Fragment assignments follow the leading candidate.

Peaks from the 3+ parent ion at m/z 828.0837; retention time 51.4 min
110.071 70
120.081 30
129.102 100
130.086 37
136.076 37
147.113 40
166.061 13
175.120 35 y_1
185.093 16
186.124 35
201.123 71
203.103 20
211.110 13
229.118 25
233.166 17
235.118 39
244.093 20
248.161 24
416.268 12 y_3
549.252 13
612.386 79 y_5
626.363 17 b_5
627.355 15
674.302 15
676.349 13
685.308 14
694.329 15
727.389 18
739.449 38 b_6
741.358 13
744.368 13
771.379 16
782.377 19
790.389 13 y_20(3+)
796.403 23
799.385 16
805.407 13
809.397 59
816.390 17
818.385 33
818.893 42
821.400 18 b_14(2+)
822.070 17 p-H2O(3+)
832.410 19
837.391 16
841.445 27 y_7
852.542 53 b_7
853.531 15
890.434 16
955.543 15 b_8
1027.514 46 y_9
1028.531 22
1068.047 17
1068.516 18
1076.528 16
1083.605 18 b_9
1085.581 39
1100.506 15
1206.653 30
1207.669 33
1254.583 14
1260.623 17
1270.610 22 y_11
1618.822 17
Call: LRNIELICQENEGENDPVLQR
Match probability: 99%
Other possibilities: none close
Mods: none
Formula: C103H172N32O37S
Precursor error: +0.4 ppm
Bonds covered: 12 of 20
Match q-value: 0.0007
Observed mass: 2481.229 Da

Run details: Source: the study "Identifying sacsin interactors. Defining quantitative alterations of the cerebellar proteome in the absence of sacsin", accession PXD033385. Species in the dataset: Homo sapiens and Mus musculus. Mouse cerebellum lysed in 8 M urea, in-solution trypsin digestion, label-free nLC-ESI-MS/MS on Orbitrap Exploris 480; sacsin immunoprecipitation eluates from differentiated SH-SY5Y cells analysed on Q Exactive HF. Cleavage enzyme: trypsin. The data were collected using HCD fragmentation.